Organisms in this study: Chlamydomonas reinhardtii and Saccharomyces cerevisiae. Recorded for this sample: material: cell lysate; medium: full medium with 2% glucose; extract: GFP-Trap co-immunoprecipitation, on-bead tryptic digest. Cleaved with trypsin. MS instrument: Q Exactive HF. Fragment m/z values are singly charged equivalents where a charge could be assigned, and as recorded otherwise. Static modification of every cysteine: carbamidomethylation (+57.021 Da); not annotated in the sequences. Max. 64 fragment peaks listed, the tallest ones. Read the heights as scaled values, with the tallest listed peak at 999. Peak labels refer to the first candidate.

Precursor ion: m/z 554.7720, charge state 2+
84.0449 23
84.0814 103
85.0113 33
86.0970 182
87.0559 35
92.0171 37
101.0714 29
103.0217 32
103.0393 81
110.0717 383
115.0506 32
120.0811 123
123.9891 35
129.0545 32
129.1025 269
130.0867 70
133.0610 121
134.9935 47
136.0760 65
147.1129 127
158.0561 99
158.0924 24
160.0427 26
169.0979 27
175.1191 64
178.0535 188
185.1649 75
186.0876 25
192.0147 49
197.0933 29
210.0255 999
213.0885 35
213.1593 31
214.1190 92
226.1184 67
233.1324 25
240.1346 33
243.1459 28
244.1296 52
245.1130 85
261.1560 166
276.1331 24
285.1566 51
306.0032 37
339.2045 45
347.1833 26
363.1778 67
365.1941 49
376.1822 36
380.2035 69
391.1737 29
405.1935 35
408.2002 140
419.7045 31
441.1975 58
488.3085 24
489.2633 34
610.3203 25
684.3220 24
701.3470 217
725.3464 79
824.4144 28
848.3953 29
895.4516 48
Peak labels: 84.0814 is imm(K-NH3); 86.0970 is imm(L/I); 87.0559 is imm(N); 110.0717 is imm(H); 129.1025 is y1-H2O; 130.0867 is y1-NH3; 147.1129 is y1; 158.0561 is b1; 243.1459 is a2; 244.1296 is y2-NH3; 261.1560 is y2; 376.1822 is y3; 380.2035 is a3; 391.1737 is b3-NH3; 408.2002 is b3; 419.7045 is y7++; 441.1975 is PDID internal; 489.2633 is y4; 684.3220 is y6-NH3; 701.3470 is y6; 848.3953 is b7
Suggested sequence: (carb)-NLHPDIDNK (0.85); alternatively something unlisted (0.15)
Molecular formula: C46H73N15O17
Mass error: -1.3 ppm
Explained intensity: 41%
Bond coverage: 7 of 8
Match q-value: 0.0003
Taxon: Saccharomyces cerevisiae
Order taken from the database: P4-D5